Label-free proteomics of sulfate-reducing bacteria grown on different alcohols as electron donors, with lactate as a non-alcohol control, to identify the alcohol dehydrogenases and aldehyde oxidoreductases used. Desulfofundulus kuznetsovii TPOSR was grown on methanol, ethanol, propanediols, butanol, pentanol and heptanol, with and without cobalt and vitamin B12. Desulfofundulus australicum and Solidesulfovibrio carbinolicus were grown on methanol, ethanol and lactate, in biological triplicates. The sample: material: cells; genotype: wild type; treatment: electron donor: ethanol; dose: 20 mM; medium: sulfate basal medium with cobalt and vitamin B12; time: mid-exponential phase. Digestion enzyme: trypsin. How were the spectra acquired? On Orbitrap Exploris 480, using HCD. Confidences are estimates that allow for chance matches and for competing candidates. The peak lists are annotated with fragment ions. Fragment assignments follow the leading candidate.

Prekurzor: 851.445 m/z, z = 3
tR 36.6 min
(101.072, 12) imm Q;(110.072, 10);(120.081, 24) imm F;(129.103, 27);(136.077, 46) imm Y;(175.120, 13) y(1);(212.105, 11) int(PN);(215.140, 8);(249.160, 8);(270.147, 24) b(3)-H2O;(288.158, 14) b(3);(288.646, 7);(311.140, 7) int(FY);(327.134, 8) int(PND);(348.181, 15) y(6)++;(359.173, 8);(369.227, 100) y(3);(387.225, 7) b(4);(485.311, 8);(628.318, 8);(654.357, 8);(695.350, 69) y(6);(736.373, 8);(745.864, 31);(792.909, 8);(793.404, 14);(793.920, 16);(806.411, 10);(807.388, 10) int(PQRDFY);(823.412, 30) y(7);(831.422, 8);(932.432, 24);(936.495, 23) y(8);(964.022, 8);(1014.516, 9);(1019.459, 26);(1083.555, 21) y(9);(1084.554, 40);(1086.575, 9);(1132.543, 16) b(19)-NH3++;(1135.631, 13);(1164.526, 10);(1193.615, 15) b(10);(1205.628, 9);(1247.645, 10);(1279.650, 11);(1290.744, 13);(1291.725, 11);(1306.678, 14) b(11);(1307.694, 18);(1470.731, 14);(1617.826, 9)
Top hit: STVVPQRDFYLYFIQPNDPPR
Confidence in the match: 0.99
Modifications: none | Calculated mass: 2551.2860 Da | Protein: ATPase (C3Y92_05965, A0A4P6HI36) | Measured neutral mass: 2551.313 Da | Residues whose order the peaks leave open: S1-V3, P5-Y10, P16-D18